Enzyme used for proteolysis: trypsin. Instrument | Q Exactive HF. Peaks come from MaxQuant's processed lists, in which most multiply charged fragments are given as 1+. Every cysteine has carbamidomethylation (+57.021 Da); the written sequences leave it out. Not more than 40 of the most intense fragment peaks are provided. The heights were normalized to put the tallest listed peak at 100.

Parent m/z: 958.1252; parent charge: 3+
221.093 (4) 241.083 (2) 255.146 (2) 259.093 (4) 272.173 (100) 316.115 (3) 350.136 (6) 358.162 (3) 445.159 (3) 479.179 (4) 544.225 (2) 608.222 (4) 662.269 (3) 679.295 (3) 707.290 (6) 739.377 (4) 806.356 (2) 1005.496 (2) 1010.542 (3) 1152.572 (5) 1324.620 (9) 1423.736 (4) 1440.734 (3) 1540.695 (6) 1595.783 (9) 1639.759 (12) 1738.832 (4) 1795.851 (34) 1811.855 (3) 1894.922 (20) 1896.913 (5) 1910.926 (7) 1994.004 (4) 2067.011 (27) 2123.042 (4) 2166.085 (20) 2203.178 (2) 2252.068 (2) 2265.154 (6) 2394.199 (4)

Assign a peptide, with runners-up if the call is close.
#1 YGEEEVVGVVTDGDQLGDEAIGRPDPR - high

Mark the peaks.
272.173  y_2
2067.011  y_20
2166.085  y_21
1595.783  y_15
1910.926  y_18
2265.154  y_22
350.136  b_3
707.290  b_6
608.222  b_5
2394.199  y_23
479.179  b_4
1423.736  y_13
221.093  b_2
259.093  int EE
358.162  int EEV
1010.542  y_9
316.115  int GEE
1811.855  y_17
679.295  a_6
445.159  int GEEE
806.356  b_7
241.083  int EE-H2O
255.146  y_2-NH3
1005.496  y_19++

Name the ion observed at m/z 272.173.
m/z 272.173 is labelled y_2, which refers to the last 2 residues (PR), charge 1+.

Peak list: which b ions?
b2, b3, b4, b5, b6 and b7.

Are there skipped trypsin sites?
No.